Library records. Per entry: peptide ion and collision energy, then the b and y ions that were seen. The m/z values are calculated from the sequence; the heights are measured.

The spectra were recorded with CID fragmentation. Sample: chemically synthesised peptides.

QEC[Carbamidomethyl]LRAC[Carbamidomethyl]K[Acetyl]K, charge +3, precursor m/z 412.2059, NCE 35
147.113 / 0.03 <y1>
258.108 / 0.03 <b2>
274.647 / 0.02 <y4²⁺>
317.218 / 0.04 <y2>
344.166 / 0.02 <b5²⁺>
352.697 / 1.00 <y5²⁺>
379.684 / 0.02 <b6²⁺>
409.239 / 0.01 <y6²⁺>
459.700 / 0.22 <b7²⁺>
477.249 / 0.09 <y3>
489.255 / 0.96 <y7²⁺>
544.752 / 0.64 <b8²⁺>
548.286 / 0.17 <y4>
553.776 / 0.09 <y8²⁺>
687.324 / 0.01 <b5>
918.392 / 0.02 <b7>

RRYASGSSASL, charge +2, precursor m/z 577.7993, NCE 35
219.134 / 0.03 <y2>
313.210 / 0.01 <b2>
433.217 / 0.03 <b8²⁺>
468.736 / 0.07 <b9²⁺>
476.273 / 0.01 <b3>
512.252 / 0.10 <b10²⁺>
521.257 / 1.00 <y6>

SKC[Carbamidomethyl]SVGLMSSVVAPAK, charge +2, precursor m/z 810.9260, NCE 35
315.203 / 0.23 <y3>
376.165 / 0.10 <b3>
386.240 / 0.23 <y4>
432.209 / 0.03 <b8²⁺>
445.244 / 0.10 <y9²⁺>
463.197 / 0.06 <b4>
475.725 / 0.03 <b9²⁺>
485.308 / 0.16 <y5>
501.786 / 0.16 <y10²⁺>
519.241 / 0.10 <b10²⁺>
562.265 / 0.29 <b5>
579.831 / 0.06 <y12²⁺>
584.377 / 0.13 <y6>
618.310 / 0.06 <b12²⁺>
619.287 / 0.16 <b6>
623.347 / 0.10 <y13²⁺>
653.828 / 0.13 <b13²⁺>
671.409 / 0.23 <y7>
702.355 / 0.45 <b14²⁺>
703.363 / 0.35 <y14²⁺>
732.371 / 0.42 <b7>
737.873 / 0.52 <b15²⁺>
758.441 / 0.58 <y8>
767.410 / 0.58 <y15²⁺>
863.411 / 0.19 <b8>
889.481 / 0.52 <y9>
950.443 / 0.16 <b9>
1002.565 / 0.23 <y10>
1037.475 / 0.16 <b10>
1059.587 / 1.00 <y11>
1136.544 / 0.10 <b11>
1158.655 / 0.23 <y12>
1235.612 / 0.32 <b12>
1245.687 / 0.29 <y13>
1306.649 / 0.58 <b13>
1405.718 / 0.39 <y14>
1474.739 / 0.19 <b15>

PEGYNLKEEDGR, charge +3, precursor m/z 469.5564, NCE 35
175.119 / 0.02 <y1>
227.103 / 0.16 <b2>
232.140 / 0.70 <y2>
284.124 / 0.03 <b3>
303.130 / 0.01 <y5²⁺>
347.167 / 0.08 <y3>
367.177 / 0.08 <y6²⁺>
401.708 / 0.02 <b7²⁺>
423.719 / 0.07 <y7²⁺>
447.187 / 0.05 <b4>
476.210 / 0.08 <y4>
480.741 / 0.04 <y8²⁺>
530.751 / 0.04 <b9²⁺>
561.230 / 0.08 <b5>
562.273 / 0.09 <y9²⁺>
588.264 / 0.73 <b10²⁺>
590.783 / 1.00 <y10²⁺>
605.253 / 0.50 <y5>
655.305 / 0.75 <y11²⁺>
674.314 / 0.17 <b6>
733.348 / 0.09 <y6>
802.409 / 0.04 <b7>
846.432 / 0.02 <y7>
1060.495 / 0.01 <b9>

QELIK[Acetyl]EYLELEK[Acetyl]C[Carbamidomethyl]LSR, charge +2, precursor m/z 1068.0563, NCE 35
371.193 / 0.04 <b3>
375.235 / 0.06 <y3>
484.277 / 0.06 <b4>
535.266 / 0.40 <y4>
595.316 / 0.01 <y9²⁺>
654.382 / 0.05 <b5>
705.371 / 0.74 <y5>
783.425 / 0.08 <b6>
800.927 / 0.01 <b12²⁺>
826.422 / 0.07 <y12²⁺>
834.414 / 0.67 <y6>
882.964 / 0.02 <y13²⁺>
939.506 / 0.04 <y14²⁺>
946.488 / 0.16 <b7>
947.498 / 0.58 <y7>
1059.572 / 1.00 <b8>
1076.541 / 0.40 <y8>
1188.615 / 0.22 <b9>
1189.625 / 0.51 <y9>
1301.699 / 0.20 <b10>
1352.688 / 0.38 <y10>
1430.741 / 0.19 <b11>
1481.730 / 0.30 <y11>
1600.847 / 0.16 <b12>
1651.836 / 0.23 <y12>
1760.878 / 0.03 <b13>
1764.920 / 0.06 <y13>
1873.962 / 0.05 <b14>
1878.004 / 0.02 <y14>
1960.994 / 0.03 <b15>

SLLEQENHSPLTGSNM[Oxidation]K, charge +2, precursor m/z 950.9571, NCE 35
552.245 / 0.23 <y5>
653.292 / 0.38 <y6>
700.351 / 0.08 <b6>
729.836 / 0.15 <y13²⁺>
766.376 / 0.08 <y7>
794.357 / 0.15 <y14²⁺>
814.394 / 0.15 <b7>
850.899 / 0.23 <y15²⁺>
863.429 / 1.00 <y8>
877.904 / 0.15 <b16²⁺>
907.441 / 0.23 <y16²⁺>
1038.485 / 1.00 <b9>
1087.520 / 0.23 <y10>
1201.563 / 0.23 <y11>
1248.622 / 0.62 <b11>
1330.606 / 0.15 <y12>
1349.670 / 0.23 <b12>
1406.691 / 0.15 <b13>
1493.723 / 0.08 <b14>
1607.766 / 0.08 <b15>

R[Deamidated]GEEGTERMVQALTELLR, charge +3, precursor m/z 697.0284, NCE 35
288.203 / 0.28 <y2>
344.156 / 0.01 <b3>
372.734 / 0.01 <y6²⁺>
401.287 / 0.22 <y3>
458.710 / 0.11 <b8²⁺>
472.282 / 0.09 <y8²⁺>
473.199 / 0.01 <b4>
521.816 / 0.07 <y9²⁺>
524.230 / 0.20 <b9²⁺>
530.221 / 0.47 <b5>
573.764 / 0.59 <b10²⁺>
631.268 / 0.72 <b6>
637.793 / 0.41 <b11²⁺>
673.312 / 1.00 <b12²⁺>
729.854 / 0.72 <b13²⁺>
744.461 / 0.54 <y6>
780.432 / 0.64 <y13²⁺>
815.499 / 0.36 <y7>
844.899 / 0.29 <b15²⁺>
901.441 / 0.90 <b16²⁺>
916.412 / 0.10 <b8>
943.557 / 0.58 <y8>
957.983 / 0.42 <b17²⁺>
1042.625 / 0.09 <y9>
1047.452 / 0.09 <b9>
1146.521 / 0.12 <b10>
1173.666 / 0.02 <y10>
1345.616 / 0.01 <b12>

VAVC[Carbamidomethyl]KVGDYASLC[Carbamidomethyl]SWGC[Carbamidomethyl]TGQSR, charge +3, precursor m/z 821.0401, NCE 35
262.151 / 0.09 <y2>
270.181 / 0.03 <b3>
274.643 / 0.03 <y5²⁺>
329.191 / 0.04 <b6²⁺>
354.658 / 0.07 <y6²⁺>
357.702 / 0.03 <b7²⁺>
383.169 / 0.04 <y7²⁺>
390.210 / 0.17 <y3>
415.215 / 0.06 <b8²⁺>
430.212 / 0.04 <b4>
447.231 / 0.19 <y4>
476.209 / 0.13 <y8²⁺>
496.747 / 0.04 <b9²⁺>
519.725 / 0.11 <y9²⁺>
532.266 / 0.09 <b10²⁺>
548.279 / 0.24 <y5>
558.307 / 0.07 <b5>
575.782 / 0.07 <b11²⁺>
599.740 / 0.24 <y10²⁺>
632.324 / 0.19 <b12²⁺>
656.282 / 0.23 <y11²⁺>
657.375 / 0.14 <b6>
699.798 / 0.19 <y12²⁺>
708.309 / 0.34 <y6>
712.339 / 0.23 <b13²⁺>
714.397 / 0.17 <b7>
735.317 / 0.51 <y13²⁺>
755.855 / 0.23 <b14²⁺>
765.331 / 1.00 <y7>
829.424 / 0.07 <b8>
848.895 / 0.27 <b15²⁺>
874.362 / 0.11 <y15²⁺>
877.405 / 0.23 <b16²⁺>
902.872 / 0.10 <y16²⁺>
951.410 / 0.41 <y8>
952.407 / 0.24 <y17²⁺>
957.421 / 0.17 <b17²⁺>
992.487 / 0.24 <b9>
1007.945 / 0.29 <b18²⁺>
1016.454 / 0.13 <y18²⁺>
1036.455 / 0.17 <b19²⁺>
1038.442 / 0.33 <y9>
1063.524 / 0.16 <b10>
1096.469 / 0.17 <y19²⁺>
1100.485 / 0.54 <b20²⁺>
1144.001 / 0.14 <b21²⁺>
1146.004 / 0.06 <y20²⁺>
1150.556 / 0.14 <b11>
1181.522 / 0.10 <y21²⁺>
1198.473 / 0.27 <y10>
1263.640 / 0.14 <b12>
1311.557 / 0.04 <y11>
1398.589 / 0.06 <y12>
1423.671 / 0.06 <b13>
1469.626 / 0.01 <y13>
1510.703 / 0.06 <b14>

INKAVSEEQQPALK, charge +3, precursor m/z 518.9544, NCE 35
214.137 / 0.16 <b4²⁺>
214.647 / 0.03 <y4²⁺>
307.187 / 0.23 <b6²⁺>
407.227 / 0.11 <y7²⁺>
427.266 / 0.03 <b4>
428.287 / 0.09 <y4>
436.230 / 0.01 <b8²⁺>
471.748 / 0.11 <y8²⁺>
500.259 / 0.17 <b9²⁺>
556.345 / 0.01 <y5>
564.288 / 0.04 <b10²⁺>
564.798 / 0.02 <y10²⁺>
612.815 / 0.03 <b11²⁺>
613.367 / 1.00 <b6>
648.333 / 0.10 <b12²⁺>
664.364 / 0.01 <y12²⁺>
684.404 / 0.05 <y6>
704.875 / 0.02 <b13²⁺>
742.409 / 0.02 <b7>
942.489 / 0.09 <y8>

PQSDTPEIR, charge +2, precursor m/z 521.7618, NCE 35
175.119 / 0.04 <y1>
226.119 / 0.40 <b2>
257.653 / 0.03 <y4²⁺>
288.203 / 0.38 <y2>
313.151 / 0.08 <b3>
409.206 / 0.01 <y7²⁺>
417.246 / 0.04 <y3>
428.178 / 0.22 <b4>
473.235 / 0.13 <y8²⁺>
514.298 / 0.21 <y4>
529.225 / 0.03 <b5>
615.346 / 0.39 <y5>
730.373 / 0.13 <y6>
755.321 / 0.17 <b7>
817.405 / 1.00 <y7>
868.405 / 0.04 <b8>
945.464 / 0.10 <y8>